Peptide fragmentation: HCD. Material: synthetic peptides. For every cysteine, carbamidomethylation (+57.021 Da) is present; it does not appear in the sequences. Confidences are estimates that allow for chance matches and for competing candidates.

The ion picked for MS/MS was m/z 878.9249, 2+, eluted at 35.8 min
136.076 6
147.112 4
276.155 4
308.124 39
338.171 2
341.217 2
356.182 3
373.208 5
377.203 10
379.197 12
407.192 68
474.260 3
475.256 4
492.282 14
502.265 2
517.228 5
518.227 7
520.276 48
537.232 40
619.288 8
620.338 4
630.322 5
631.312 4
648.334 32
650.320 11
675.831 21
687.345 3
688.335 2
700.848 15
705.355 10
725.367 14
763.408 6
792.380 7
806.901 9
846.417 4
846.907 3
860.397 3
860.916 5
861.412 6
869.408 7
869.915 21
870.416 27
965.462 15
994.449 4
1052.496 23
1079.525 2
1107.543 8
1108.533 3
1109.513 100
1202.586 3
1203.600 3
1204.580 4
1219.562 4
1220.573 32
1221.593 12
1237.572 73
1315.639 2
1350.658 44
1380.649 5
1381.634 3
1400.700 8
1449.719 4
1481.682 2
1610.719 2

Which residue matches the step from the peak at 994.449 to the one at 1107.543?
The difference is 113.094, which corresponds to leucine or isoleucine (L/I), residue mass 113.084.

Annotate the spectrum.
| m/z | ion |
|---|---|
| 147.112 | y1 |
| 276.155 | y2 |
| 377.203 | y3 |
| 537.232 | y4 |
| 650.320 | y5 |
| 763.408 | y6 |
| 965.462 | y8 |
| 1052.496 | y9 |
| 1109.513 | y10 |
| 1237.572 | y11 |
| 619.288 | y11^2 |
| 1350.658 | y12 |
| 675.831 | y12^2 |
| 1449.719 | y13 |
| 725.367 | y13^2 |
| 806.901 | y14^2 |
| 308.124 | b3 |
| 407.192 | b4 |
| 520.276 | b5 |
| 648.334 | b6 |
| 705.355 | b7 |
| 792.380 | b8 |
| 994.449 | b10 |
| 1107.543 | b11 |
| 1380.649 | b13 |
| 1481.682 | b14 |
| 1610.719 | b15 |
| 1219.562 | y11-H2O |
| 502.265 | b5-H2O |
| 630.322 | b6-H2O |
| 631.312 | b6-NH3 |
| 687.345 | b7-H2O |
| 688.335 | b7-NH3 |
| 861.412 | b9-H2O |
| 1203.600 | b12-NH3 |
| 379.197 | a4 |
| 492.282 | a5 |
| 620.338 | a6 |
| 869.915 | parent-H2O^2 |
| 870.416 | parent-NH3^2 |
| 341.217 | int. VIQ |
| 136.076 | Y immonium |

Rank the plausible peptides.
SGYVIQGSSDLICTEK - 0.99

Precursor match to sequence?
Expected m/z 878.9247; deviation +0.2 ppm.